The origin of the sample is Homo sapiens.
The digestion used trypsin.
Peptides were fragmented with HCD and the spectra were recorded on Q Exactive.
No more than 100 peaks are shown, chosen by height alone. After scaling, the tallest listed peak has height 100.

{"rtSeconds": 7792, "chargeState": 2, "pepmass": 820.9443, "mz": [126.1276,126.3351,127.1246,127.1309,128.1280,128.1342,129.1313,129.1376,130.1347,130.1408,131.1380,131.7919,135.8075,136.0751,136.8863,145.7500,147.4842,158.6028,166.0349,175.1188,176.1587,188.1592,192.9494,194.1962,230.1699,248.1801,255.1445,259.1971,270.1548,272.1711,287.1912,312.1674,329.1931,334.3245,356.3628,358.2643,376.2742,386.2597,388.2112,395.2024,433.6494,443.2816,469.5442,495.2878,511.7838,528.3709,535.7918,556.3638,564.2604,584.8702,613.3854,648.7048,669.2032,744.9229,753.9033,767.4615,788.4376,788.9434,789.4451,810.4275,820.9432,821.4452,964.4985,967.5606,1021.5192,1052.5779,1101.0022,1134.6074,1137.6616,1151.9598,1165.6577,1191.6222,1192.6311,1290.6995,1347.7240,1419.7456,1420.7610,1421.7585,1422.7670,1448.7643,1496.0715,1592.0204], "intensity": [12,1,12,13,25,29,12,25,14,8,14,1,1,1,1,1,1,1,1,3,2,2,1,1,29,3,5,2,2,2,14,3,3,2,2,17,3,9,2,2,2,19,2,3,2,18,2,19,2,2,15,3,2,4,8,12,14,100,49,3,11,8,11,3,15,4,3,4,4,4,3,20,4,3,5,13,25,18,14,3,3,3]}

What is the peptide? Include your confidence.
[TMT6plex]-GVGLGPGPMGLM[Oxidation]GPR
P(correct): 98%

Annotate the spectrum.
126.13 → reporter ion
127.12 → reporter ion
127.13 → reporter ion
128.13 → reporter ion
128.13 → reporter ion
129.13 → reporter ion
129.14 → reporter ion
130.13 → reporter ion
130.14 → reporter ion
131.14 → reporter ion
175.12 → y1
230.17 → tag ion
255.14 → y2-NH3
259.20 → a1
272.17 → y2
287.19 → b1
312.17 → y3-NH3
329.19 → y3
358.26 → a2
386.26 → b2
443.28 → b3
528.37 → a4
556.36 → b4
613.39 → b5
767.46 → b7
788.94 → precursor-CH4SO^2+
789.45 → precursor-CH4SO^2+ isotope
810.43 → y8-CH4SO
820.94 → precursor^2+
821.45 → precursor^2+ isotope
964.50 → y10-CH4SO
1021.52 → y11-CH4SO
1052.58 → b10
1134.61 → y12-CH4SO
1137.66 → a11
1165.66 → b11
1191.62 → y13-CH4SO
1192.63 → y13-CH4SO isotope
1290.70 → y14-CH4SO
1448.76 → b14-H2O